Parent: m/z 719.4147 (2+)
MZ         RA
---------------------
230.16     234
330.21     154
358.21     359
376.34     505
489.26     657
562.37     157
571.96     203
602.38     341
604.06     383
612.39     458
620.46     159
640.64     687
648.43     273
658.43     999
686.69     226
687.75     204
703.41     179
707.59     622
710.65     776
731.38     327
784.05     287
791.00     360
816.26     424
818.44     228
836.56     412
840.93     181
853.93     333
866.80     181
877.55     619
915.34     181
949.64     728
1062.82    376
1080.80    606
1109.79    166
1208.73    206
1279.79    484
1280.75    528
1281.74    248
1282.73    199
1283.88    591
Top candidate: (tmt)-QMLESMIK(tmt), probability 99%
Calculated monoisotopic mass: 1436.8137 Da
Precursor mass error: +0.8 ppm
Cleavages seen: 6 of 7
Termini: one end was not made by the enzyme
Peak assignments: precursor-H2O++ at 710.65, y6 at 949.64, b2 or y2 at 489.26, y4 at 707.59, y7 at 1080.80, y1 at 376.34, y5 at 836.56, b1 at 358.21, b3 at 602.38, b4 at 731.38, b5 at 818.44, a4 at 703.41, y3 at 620.46, a1 at 330.21

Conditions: Taxon: Homo sapiens. Sample details: material: bronchoalveolar lavage fluid supernatant; mixed groups: active TB pretreatment and end of treatment in one TMT set; extract: albumin and IgG depleted, C18 StageTip fractionated peptides; fraction: fraction 7. Proteolytic enzyme: trypsin. Acquisition: CID on Orbitrap Fusion Lumos. Fragments were measured at unit resolution, so match them within 0.5 m/z.